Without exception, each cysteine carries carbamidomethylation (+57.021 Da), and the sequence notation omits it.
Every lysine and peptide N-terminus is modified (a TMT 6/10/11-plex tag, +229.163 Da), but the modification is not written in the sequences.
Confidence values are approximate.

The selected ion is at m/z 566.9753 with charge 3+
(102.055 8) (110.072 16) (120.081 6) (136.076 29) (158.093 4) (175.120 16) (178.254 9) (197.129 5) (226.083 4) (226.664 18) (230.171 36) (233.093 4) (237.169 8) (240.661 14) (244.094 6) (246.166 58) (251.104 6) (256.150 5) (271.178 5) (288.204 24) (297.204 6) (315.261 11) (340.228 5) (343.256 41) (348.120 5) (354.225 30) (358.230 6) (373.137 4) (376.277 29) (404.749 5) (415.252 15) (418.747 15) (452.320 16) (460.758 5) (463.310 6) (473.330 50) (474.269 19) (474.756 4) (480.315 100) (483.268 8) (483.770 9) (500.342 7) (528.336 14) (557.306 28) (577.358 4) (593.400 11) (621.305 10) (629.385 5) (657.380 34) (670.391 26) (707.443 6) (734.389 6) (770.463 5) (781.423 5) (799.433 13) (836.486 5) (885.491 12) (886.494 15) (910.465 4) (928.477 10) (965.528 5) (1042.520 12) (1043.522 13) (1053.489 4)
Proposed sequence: LHINEELM(ox)GELR
Estimated probability: 99%
Protein: Signal recognition particle protein (ffh, B8FRL7) | Position in protein: 193-204 | Observed mass: 1697.904 Da
Annotation: 102.06 imm(E) | 110.07 imm(H) | 158.09 y1-NH3 | 175.12 y1 | 226.08 internal-NE-H2O | 230.17 whole tag | 240.66 b2²⁺ | 244.09 internal-NE | 271.18 y2-NH3 | 288.20 y2 | 297.20 b3²⁺ | 315.26 a1 | 343.26 b1 | 354.23 b4²⁺ | 373.14 internal-NEE | 418.75 b5²⁺ | 452.32 a2 | 474.27 y4 | 474.76 b6-NH3²⁺ | 480.32 b2 | 483.27 b6²⁺ | 483.77 b6²⁺ iso1 | 557.31 y5-CH4SO | 593.40 b3 | 621.31 y5 | 670.39 y6-CH4SO | 707.44 b4 | 734.39 y6 | 799.43 y7-CH4SO | 836.49 b5 | 928.48 y8-CH4SO | 965.53 b6 | 1042.52 y9-CH4SO | 1043.52 y9-CH4SO iso1

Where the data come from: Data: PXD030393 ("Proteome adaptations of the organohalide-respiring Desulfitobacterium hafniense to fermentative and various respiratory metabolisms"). The sample was prepared from Desulfitobacterium hafniense DCB-2. Protease: trypsin. Instrument = Orbitrap Fusion Lumos; fragmentation = HCD.